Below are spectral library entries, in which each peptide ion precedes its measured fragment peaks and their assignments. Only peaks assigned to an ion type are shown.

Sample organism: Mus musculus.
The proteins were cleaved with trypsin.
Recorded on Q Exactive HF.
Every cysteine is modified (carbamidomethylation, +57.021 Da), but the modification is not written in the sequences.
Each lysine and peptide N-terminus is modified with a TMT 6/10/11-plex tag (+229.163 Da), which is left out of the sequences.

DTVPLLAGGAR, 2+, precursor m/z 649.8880
112.087:9.4 (immonium R-NH3)
158.093:17.4 (y1-NH3)
175.119:54.6 (y1)
229.130:7.6 (y2-NH3)
230.170:100.0 (intact tag)
324.228:14.5 (internal PLL)
343.173:8.4 (y4-NH3)
345.197:33.6 (b1)
395.265:7.3 (internal PLLA)
414.209:6.9 (y5-NH3)
418.251:18.7 (a2)
431.237:7.3 (y5)
446.245:42.7 (b2)
517.319:19.5 (a3)
527.301:9.5 (b3-H2O)
544.319:6.7 (y6)
545.314:46.5 (b3)
642.364:7.3 (b4)
737.434:10.1 (b5-H2O)
754.458:41.8 (y8)
853.526:8.9 (y9)
868.532:6.6 (b6)
954.575:32.3 (y10)
Reliability: 99%

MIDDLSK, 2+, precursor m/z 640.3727
230.171:100.0 (intact tag)
333.216:18.7 (a1)
344.146:3.2 (internal IDD)
361.211:34.8 (b1)
376.276:30.5 (y1)
445.299:3.0 (y2-H2O)
446.301:5.1 (a2)
463.308:18.0 (y2)
474.295:9.0 (b2)
576.393:25.9 (y3)
589.323:23.4 (b3)
691.420:16.8 (y4)
704.350:46.6 (b4)
789.435:2.3 (a5)
806.446:10.2 (y5)
817.433:8.8 (b5)
876.473:2.9 (a6)
904.466:4.9 (b6)
919.531:7.5 (y6)
Reliability: 99%

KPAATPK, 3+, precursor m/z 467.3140
230.170:100.0 (intact tag)
294.218:4.6 (b1++)
376.276:12.4 (y1)
378.263:2.9 (b3++)
413.782:4.8 (b4++)
473.329:30.3 (y2)
559.434:2.8 (a1)
574.376:2.2 (y3)
587.429:7.8 (b1)
645.418:2.7 (y4)
813.505:9.2 (y6)
Reliability: 99%

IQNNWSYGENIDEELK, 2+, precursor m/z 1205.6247
136.076:3.2 (immonium Y)
159.092:2.6 (immonium W)
230.171:100.0 (intact tag)
243.109:2.0 (internal QN)
301.115:2.0 (internal GEN)
315.260:23.4 (a1)
343.255:27.4 (b1)
357.152:1.7 (internal QNN)
374.119:1.6 (internal DEE)
376.276:32.4 (y1)
443.319:3.8 (a2)
471.314:19.1 (b2)
489.361:17.8 (y2)
557.362:5.6 (a3)
585.357:14.7 (b3)
600.393:2.7 (y3-H2O)
618.404:9.4 (y3)
671.406:10.9 (a4)
682.372:2.2 (b4-NH3)
699.400:24.9 (b4)
729.436:5.6 (y4-H2O)
747.447:18.9 (y4)
857.486:12.1 (a5)
862.474:9.6 (y5)
868.454:2.0 (b5-NH3)
885.480:10.3 (b5)
944.518:3.2 (a6)
954.502:3.8 (b6-H2O)
955.492:4.1 (b6-NH3)
972.512:9.3 (b6)
975.560:3.6 (y6)
1089.600:4.1 (y7)
1107.580:2.7 (a7)
1117.559:1.8 (b7-H2O)
1118.560:2.2 (b7-NH3)
1135.577:2.9 (b7)
1192.602:2.6 (b8)
1275.665:4.8 (y9)
1321.639:3.1 (b9)
1435.684:2.2 (b10)
1436.682:2.4 (b10 isotope)
1438.728:2.9 (y10)
1525.765:3.2 (y11)
Reliability: 99%

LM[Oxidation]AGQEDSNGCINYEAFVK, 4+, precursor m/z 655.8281
101.072:16.6 (immonium Q)
102.056:16.8 (immonium E)
120.081:62.2 (immonium F)
133.043:9.4 (immonium C(cam))
136.076:47.5 (immonium Y)
230.170:42.2 (intact tag)
259.104:10.4 (internal SNG)
315.260:6.2 (a1)
343.254:24.2 (b1)
376.276:100.0 (y1)
426.292:11.0 (b2-CH4SO)
475.345:69.8 (y2)
490.290:44.5 (b2)
497.329:10.0 (b3-CH4SO)
533.333:9.9 (a3)
554.351:10.6 (b4-CH4SO)
561.327:25.2 (b3)
618.349:31.0 (b4)
622.414:39.8 (y3)
682.410:11.7 (b5-CH4SO)
693.451:36.8 (y4)
746.408:28.3 (b5)
822.492:11.6 (y5)
875.457:12.4 (b6)
926.479:7.4 (b7-CH4SO)
990.477:12.2 (b7)
Reliability: 99%

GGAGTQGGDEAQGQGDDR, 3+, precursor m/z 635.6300
101.071:14.1 (immonium Q)
102.056:9.6 (immonium E)
112.087:10.7 (immonium R-NH3)
158.093:18.9 (y1-NH3)
175.119:61.5 (y1)
186.088:4.3 (internal GAG)
230.170:100.0 (intact tag)
290.146:28.7 (y2)
344.213:9.3 (b2)
387.255:5.7 (a3)
415.250:14.5 (b3)
454.261:16.5 (b4-H2O)
462.194:6.0 (y4)
472.272:40.9 (b4)
545.325:13.7 (a5)
555.309:9.6 (b5-H2O)
573.319:13.6 (b5)
647.277:19.3 (y6)
701.378:16.0 (b6)
758.312:4.7 (y7-NH3)
846.370:12.2 (y8)
930.452:4.8 (b9)
975.407:3.2 (y9)
Reliability: 90%